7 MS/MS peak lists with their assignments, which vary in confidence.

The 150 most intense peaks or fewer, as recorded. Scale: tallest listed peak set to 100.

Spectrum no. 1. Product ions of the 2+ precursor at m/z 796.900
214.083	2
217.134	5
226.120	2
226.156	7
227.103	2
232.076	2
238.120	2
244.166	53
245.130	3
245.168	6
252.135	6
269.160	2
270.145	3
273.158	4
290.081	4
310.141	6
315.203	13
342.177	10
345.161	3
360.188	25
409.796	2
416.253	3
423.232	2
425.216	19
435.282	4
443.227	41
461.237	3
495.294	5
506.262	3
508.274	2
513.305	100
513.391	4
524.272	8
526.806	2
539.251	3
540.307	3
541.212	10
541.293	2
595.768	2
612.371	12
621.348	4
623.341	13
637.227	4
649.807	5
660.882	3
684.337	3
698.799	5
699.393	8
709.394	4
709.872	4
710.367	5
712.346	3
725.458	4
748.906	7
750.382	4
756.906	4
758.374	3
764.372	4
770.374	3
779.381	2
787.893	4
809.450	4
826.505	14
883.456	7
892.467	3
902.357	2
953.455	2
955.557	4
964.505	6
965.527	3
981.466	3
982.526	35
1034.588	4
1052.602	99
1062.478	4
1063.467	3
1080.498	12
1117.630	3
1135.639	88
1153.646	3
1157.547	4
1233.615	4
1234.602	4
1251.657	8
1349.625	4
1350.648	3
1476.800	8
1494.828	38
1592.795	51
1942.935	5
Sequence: SSGKT[+79.9663]PETLVPTAPK
Probability correct: 0.99
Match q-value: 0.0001; Species: Homo sapiens
Assignments: b3-H2O at 214.083, y2-H2O at 226.156, int PE at 227.103, y2 at 244.166, y2 13C at 245.168, int PTA-H2O at 252.135, int PTA at 270.145, int SGK at 273.158, y3 at 315.203, b4-H2O at 342.177, b4 at 360.188, y4 at 416.253, b5-H3PO4 at 443.227, y5-H2O at 495.294, y5 at 513.305, y10(2+) at 526.806, int PETLV at 540.307, y6 at 612.371, y13-H3PO4(2+) at 660.882, y13(2+) at 709.872, y7 at 725.458, b8-H3PO4 at 770.374, prec-H2O(2+) at 787.893, y8 at 826.505, b9-H3PO4 at 883.456, y9 at 955.557, b10-H3PO4 at 982.526, y10-H2O at 1034.588, y10 at 1052.602, b10-H2O at 1062.478, b10-NH3 at 1063.467, b10 at 1080.498, y11-H3PO4 at 1135.639, y11 at 1233.615, b13-H3PO4 at 1251.657, b13 at 1349.625, prec at 1592.795

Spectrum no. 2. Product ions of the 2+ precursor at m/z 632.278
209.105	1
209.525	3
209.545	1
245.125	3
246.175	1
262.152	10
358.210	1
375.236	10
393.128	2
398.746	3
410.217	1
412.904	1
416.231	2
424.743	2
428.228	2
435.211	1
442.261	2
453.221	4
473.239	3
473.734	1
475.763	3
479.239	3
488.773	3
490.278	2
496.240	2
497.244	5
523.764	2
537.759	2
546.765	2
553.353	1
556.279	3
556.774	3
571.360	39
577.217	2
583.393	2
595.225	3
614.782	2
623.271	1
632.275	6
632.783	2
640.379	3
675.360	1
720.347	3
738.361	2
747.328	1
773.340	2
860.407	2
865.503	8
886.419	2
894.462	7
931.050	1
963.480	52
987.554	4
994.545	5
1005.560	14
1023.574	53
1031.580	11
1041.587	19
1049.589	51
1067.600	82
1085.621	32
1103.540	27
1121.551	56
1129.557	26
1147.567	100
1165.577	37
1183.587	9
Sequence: T[+79.9663]TSRS[+79.9663]PVLSR
Probability correct: 0.60
Competing matches: TTS[+79.9663]RS[+79.9663]PVLSR, probability 0.25; TT[+79.9663]SRS[+79.9663]PVLSR, probability 0.15
Species: Homo sapiens
Assignments, taking the likeliest candidate: y2-NH3 at 245.125, y2 at 262.152, y3-NH3 at 358.210, y3 at 375.236, y7-H3PO4(2+) at 398.746, b4-H3PO4 at 428.228, y8-H3PO4(2+) at 442.261, b9-H3PO4(2+) at 496.240, y5-H2O at 553.353, y5 at 571.360, b5-H3PO4 at 595.225, prec-H2O(2+) at 623.271, y6-H3PO4 at 640.379, y6-H2O at 720.347, y6 at 738.361, y7 at 894.462, y8-H2O at 963.480

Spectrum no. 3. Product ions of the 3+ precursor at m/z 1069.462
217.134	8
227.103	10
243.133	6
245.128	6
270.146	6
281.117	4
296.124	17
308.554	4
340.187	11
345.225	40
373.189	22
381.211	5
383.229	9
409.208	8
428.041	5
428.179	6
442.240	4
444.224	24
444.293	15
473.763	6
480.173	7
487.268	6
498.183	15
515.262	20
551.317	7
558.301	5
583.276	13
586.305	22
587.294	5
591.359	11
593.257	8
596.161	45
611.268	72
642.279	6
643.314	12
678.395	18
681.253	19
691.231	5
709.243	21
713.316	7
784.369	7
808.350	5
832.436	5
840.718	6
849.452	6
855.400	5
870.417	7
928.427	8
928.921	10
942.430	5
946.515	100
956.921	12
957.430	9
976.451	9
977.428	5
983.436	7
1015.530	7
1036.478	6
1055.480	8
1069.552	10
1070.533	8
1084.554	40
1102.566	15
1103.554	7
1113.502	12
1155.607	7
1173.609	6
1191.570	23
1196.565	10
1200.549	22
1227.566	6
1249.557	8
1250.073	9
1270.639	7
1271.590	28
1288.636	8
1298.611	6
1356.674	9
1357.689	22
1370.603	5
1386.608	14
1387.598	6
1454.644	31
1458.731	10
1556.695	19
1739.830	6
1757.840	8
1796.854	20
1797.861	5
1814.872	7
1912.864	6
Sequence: SDS[+79.9663]PEIPFQAAAGPSDGLDASS[+79.9663]PGNSFVGLR
Probability correct: 0.75
Competing matches: S[+79.9663]DSPEIPFQAAAGPSDGLDASS[+79.9663]PGNSFVGLR, probability 0.20
Species: Homo sapiens
Assignments, taking the likeliest candidate: int PF-CO at 217.134, int PE at 227.103, int EI at 243.133, int PF at 245.128, int PEI at 340.187, y3 at 345.225, int PFQ at 373.189, int PFQA at 444.224, y4 at 444.293, y9(2+) at 473.763, b5-H3PO4 at 498.183, int PFQAA at 515.262, y12-H3PO4(2+) at 587.294, y5 at 591.359, b5 at 596.161, b6-H3PO4 at 611.268, y6 at 678.395, a6 at 681.253, b6-H2O at 691.231, b6 at 709.243, y8-NH3 at 832.436, y8 at 849.452, b8-H3PO4 at 855.400, y18(2+) at 928.427, y18(2+) 13C at 928.921, y9 at 946.515, y19(2+) at 956.921, y19(2+) 13C at 957.430, b9-H3PO4 at 983.436, y10-H3PO4 at 1015.530, y11-H3PO4 at 1102.566, y10 at 1113.502, y12-H3PO4 at 1173.609, b12-H3PO4 at 1196.565, y11 at 1200.549, y25(2+) at 1249.557, y12 at 1271.590, y13-H3PO4 at 1288.636, y13 at 1386.608, y15-H3PO4 at 1458.731, y15 at 1556.695, y18-H3PO4 at 1757.840, y19-H3PO4 at 1814.872, y19 at 1912.864

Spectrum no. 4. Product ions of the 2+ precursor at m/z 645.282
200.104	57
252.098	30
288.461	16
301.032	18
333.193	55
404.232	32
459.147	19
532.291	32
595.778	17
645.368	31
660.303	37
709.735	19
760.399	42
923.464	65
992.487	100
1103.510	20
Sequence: AQS[+79.9663]YDIQAWK
Probability correct: 0.99
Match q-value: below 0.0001; Species: Homo sapiens
Assignments: b2 at 200.104, y2 at 333.193, y3 at 404.232, y4 at 532.291, b6-H3PO4 at 660.303, y6 at 760.399, y7 at 923.464, y8-H3PO4 at 992.487

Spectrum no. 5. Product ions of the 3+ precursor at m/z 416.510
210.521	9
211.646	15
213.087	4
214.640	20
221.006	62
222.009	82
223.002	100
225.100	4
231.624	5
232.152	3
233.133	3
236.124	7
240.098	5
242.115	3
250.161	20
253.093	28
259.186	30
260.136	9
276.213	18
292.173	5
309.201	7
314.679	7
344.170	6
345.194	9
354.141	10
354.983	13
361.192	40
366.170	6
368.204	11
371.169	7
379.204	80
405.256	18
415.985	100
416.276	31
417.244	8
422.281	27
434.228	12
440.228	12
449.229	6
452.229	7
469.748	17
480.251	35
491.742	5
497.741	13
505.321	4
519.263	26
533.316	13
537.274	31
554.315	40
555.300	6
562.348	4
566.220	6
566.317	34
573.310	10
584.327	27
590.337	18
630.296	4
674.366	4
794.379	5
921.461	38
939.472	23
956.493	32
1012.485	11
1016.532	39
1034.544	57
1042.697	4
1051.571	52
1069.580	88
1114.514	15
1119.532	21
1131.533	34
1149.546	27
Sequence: HDTPDSS[+79.9663]PRR
Probability correct: 0.65
Competing matches: HDTPDS[+79.9663]SPRR, probability 0.25
Species: Homo sapiens
Assignments, taking the likeliest candidate: y3(2+) at 214.640, a2 at 225.100, b2 at 253.093, b3 at 354.141, y8-H3PO4(2+) at 449.229, b5 at 566.220, y5-H3PO4 at 584.327, y9-H3PO4 at 1012.485

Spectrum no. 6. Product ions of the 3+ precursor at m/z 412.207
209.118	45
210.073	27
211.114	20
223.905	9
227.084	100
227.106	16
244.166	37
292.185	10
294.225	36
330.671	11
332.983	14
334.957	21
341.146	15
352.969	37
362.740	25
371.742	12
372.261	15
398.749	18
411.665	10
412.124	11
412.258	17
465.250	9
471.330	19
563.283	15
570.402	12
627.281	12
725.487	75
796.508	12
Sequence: SS[+79.9663]PSPEVVKPK
Probability correct: 0.60
Competing matches: SSPS[+79.9663]PEVVKPK, probability 0.25; S[+79.9663]SPSPEVVKPK, probability 0.15
Species: Homo sapiens
Assignments, taking the likeliest candidate: y2 at 244.166, b4-H3PO4 at 341.146, y3 at 372.261, y7(2+) at 398.749, y4 at 471.330, y5 at 570.402, y7 at 796.508

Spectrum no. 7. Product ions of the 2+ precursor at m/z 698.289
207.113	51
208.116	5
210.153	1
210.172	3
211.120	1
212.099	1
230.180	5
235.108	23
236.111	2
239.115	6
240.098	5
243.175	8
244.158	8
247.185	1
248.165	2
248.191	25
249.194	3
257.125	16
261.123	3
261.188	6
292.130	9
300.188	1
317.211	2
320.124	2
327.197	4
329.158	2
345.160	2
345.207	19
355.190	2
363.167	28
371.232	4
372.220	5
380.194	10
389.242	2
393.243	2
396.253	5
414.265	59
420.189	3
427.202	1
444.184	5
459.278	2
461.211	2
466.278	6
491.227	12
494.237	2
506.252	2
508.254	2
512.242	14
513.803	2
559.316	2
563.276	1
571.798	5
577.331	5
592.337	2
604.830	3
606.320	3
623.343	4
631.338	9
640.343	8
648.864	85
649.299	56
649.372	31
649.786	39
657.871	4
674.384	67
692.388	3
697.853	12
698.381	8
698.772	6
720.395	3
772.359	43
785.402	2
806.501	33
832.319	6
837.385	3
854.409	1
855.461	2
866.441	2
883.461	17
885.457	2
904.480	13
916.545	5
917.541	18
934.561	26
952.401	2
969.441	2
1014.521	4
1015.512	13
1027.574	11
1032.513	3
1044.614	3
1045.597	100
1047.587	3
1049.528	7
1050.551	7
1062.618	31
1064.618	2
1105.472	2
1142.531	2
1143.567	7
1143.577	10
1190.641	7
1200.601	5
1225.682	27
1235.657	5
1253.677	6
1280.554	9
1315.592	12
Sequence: RGDDS[+79.9663]FGDKYR
Probability correct: 0.90
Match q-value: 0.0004; Species: Homo sapiens
Assignments: b3 at 329.158, b4 at 444.184, y3 at 466.278, prec-H3PO4(2+) at 649.299, y6 at 785.402, b8-H3PO4 at 832.319, y7-H3PO4 at 854.409, y7 at 952.401, y8-H3PO4 at 969.441

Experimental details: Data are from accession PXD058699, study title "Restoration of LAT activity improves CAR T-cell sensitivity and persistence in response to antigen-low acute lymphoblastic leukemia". Organism: Homo sapiens. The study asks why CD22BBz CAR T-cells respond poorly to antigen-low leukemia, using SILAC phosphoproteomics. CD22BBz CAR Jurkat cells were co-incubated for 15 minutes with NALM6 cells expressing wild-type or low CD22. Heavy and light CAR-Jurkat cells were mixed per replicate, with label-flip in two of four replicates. The proteins were cleaved with trypsin. The measurements were made on Q Exactive HF-X. The peak lists were processed by MaxQuant, which moves fragments of known charge to their 1+ m/z.